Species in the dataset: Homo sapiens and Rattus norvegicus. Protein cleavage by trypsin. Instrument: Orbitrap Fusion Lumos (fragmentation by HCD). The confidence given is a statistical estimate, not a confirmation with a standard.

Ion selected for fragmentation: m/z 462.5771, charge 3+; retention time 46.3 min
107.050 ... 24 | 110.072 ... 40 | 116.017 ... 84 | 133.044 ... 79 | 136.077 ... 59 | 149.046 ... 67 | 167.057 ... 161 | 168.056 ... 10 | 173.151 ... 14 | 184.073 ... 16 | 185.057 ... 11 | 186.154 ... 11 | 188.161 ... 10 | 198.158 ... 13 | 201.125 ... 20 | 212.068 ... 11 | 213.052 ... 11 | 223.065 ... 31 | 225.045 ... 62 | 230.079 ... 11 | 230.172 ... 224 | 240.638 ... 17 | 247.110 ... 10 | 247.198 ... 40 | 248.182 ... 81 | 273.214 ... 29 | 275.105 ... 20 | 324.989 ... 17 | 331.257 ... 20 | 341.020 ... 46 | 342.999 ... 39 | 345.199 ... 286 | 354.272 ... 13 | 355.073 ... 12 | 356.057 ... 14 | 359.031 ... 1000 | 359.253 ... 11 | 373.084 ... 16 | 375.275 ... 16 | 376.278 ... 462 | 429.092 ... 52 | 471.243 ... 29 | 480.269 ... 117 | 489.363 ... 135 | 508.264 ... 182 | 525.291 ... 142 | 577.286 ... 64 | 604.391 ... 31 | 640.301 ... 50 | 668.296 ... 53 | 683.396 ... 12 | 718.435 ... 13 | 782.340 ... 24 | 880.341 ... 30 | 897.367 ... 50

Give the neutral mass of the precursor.
With 1.00728 as the proton mass, (m/z − 1.00728) × 3 = 1384.709 Da.

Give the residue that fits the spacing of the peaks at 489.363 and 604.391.
A residue mass of 115.027, that of aspartate (D), matches the observed gap of 115.028.

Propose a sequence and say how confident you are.
[TMT6plex]-DYC[Carbamidomethyl]NDLK[TMT6plex] (99%)

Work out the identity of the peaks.
- 133.044: Imm-C(cam)
- 136.077: Imm-Y
- 230.172: whole tag
- 345.199: b1
- 359.253: y1-NH3
- 376.278: y1
- 480.269: a2
- 489.363: y2
- 508.264: b2
- 604.391: y3
- 640.301: a3
- 668.296: b3
- 718.435: y4
- 782.340: b4
- 880.341: b5-NH3
- 897.367: b5

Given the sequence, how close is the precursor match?
Referenced to the computed m/z of 462.5760, the error is +2.3 ppm.

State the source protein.
Voltage-dependent calcium channel subunit alpha-2/delta-1 (CACNA2D1, P54289, Homo sapiens), residues 665 to 671.

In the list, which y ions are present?
y1, y2, y3 and y4.

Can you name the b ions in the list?
b1, b2, b3, b4 and b5.